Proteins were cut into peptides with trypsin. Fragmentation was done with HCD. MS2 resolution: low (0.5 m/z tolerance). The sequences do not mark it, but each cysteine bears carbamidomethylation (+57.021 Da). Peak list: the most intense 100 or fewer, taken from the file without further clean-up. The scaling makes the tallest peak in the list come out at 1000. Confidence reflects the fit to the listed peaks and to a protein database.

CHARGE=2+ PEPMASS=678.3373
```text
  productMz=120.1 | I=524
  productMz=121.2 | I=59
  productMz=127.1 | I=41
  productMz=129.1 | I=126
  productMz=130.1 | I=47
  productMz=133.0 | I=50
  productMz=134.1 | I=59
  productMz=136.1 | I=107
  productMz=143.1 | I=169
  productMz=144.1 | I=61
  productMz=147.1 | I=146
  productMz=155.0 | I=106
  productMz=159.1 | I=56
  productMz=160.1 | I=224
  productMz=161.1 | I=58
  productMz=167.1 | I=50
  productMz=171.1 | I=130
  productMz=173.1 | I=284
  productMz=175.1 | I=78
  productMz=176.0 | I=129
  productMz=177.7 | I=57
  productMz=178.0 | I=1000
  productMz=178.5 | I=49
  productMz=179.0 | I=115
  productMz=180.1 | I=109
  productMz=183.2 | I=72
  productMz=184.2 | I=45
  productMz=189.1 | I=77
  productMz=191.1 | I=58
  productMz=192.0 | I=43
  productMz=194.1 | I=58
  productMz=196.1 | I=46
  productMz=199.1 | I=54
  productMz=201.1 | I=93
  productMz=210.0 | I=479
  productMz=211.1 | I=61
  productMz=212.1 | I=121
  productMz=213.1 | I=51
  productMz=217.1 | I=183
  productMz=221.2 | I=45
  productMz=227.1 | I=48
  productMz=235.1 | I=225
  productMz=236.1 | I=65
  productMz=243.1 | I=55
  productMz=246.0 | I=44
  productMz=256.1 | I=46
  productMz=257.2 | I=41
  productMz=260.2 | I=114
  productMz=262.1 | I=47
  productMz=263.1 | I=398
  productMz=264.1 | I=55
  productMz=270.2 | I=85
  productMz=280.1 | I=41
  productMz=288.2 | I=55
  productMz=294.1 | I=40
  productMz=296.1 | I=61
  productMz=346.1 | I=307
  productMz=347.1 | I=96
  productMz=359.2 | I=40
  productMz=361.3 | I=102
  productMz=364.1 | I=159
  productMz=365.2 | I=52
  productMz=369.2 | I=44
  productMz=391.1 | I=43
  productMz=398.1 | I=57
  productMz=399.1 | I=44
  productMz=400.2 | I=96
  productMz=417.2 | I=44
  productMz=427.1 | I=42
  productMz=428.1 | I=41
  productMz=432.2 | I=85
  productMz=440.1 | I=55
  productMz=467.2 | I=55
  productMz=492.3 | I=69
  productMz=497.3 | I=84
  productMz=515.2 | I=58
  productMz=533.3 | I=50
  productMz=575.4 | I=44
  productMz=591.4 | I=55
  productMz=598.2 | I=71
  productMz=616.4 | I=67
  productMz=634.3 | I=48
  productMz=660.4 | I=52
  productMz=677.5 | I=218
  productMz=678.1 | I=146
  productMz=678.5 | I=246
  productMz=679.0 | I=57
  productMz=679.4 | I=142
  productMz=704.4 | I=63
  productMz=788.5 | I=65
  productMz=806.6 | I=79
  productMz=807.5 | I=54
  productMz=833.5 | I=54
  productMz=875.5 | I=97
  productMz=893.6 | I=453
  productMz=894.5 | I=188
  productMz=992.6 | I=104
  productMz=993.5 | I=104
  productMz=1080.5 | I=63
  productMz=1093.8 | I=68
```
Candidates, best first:
#1 FDTVSESGTATLK, almost certain, 99%
Modifications: none
Monoisotopic mass: 1354.6616 Da
Explained intensity: 25%
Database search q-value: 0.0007
Peak assignments:
* 129.1 = y1-H2O
* 147.1 = y1
* 235.1 = a2
* 260.2 = y2
* 263.1 = b2
* 346.1 = b3-H2O
* 361.3 = y3
* 364.1 = b3
* 365.2 = b3 isotope
* 432.2 = y4
* 497.3 = y10++
* 660.4 = y7-NH3
* 788.5 = y8-H2O
* 875.5 = y9-H2O
* 893.6 = y9
* 894.5 = y9 isotope
* 992.6 = y10